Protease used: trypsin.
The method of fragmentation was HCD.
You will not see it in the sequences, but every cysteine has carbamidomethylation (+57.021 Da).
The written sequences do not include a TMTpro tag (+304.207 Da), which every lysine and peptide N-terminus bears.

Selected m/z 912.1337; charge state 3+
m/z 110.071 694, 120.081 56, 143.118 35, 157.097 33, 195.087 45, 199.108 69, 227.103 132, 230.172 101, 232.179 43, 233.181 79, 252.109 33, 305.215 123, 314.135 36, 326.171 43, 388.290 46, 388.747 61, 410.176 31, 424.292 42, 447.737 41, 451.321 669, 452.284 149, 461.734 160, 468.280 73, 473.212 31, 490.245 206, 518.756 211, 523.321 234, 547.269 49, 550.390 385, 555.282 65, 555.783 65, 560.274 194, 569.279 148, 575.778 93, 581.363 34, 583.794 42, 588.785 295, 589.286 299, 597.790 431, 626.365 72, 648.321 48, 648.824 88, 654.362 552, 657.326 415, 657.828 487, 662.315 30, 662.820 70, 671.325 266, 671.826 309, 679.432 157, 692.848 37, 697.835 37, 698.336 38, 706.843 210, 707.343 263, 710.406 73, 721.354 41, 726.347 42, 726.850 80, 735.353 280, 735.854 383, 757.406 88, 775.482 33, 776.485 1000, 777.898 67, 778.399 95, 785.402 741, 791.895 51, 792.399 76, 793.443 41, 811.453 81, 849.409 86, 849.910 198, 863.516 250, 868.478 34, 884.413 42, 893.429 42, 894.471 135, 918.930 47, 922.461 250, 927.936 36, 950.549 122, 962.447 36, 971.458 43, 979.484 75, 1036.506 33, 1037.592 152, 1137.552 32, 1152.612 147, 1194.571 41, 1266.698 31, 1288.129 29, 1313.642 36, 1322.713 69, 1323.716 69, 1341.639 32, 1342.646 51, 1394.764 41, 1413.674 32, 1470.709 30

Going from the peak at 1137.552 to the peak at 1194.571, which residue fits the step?
The two peaks differ by 57.019; this matches glycine (G), residue mass 57.021.

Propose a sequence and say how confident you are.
{"FAMMHGGTGFAGIDSSSPEVK": "almost certain, 99%"}

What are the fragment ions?
y4 776.485
b4 785.402
H immonium 110.071
y1 451.321
b3 654.362
b9^2 597.790
y2 550.390
b12^2+i 735.854
b10^2+i 671.826
b9-18^2+i 589.286
b9-18^2 588.785
b12^2 735.353
b10^2 671.325
b11^2+i 707.343
y5 863.516
b5 922.461
b2 523.321
b7^2 518.756
b11^2 706.843
b6^2 490.245
b8-18^2 560.274
b5^2 461.734
y3 679.432
b1 452.284
b8^2 569.279
y8 1152.612
a5 894.471
int. PE 227.103
intact tag 305.215
y6 950.549
a4 757.406
b14^2 849.409
b13^2+i 792.399
b6 979.484
a3 626.365
y10+i 1323.716
y10 1322.713
int. PE-28 199.108
y4^2 388.747
F immonium 120.081
b13^2 791.895
b10+i 1342.646
int. HG 195.087
int. PEV 326.171
a1 424.292
b12-18^2 726.347
b9 1194.571
b11-18^2+i 698.336
b11-18^2 697.835
int. SPE 314.135
a10 1313.642
b7 1036.506
int. HGG 252.109
b8 1137.552
b10 1341.639
b10-18^2 662.315

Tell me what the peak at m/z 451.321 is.
That's y1 at m/z 451.321, in other words the last residue (K), charge 1+.

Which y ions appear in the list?
y1, y2, y3, y4, y5, y6, y8 and y10.

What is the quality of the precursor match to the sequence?
Error +1.5 ppm vs. calculated m/z 912.1323.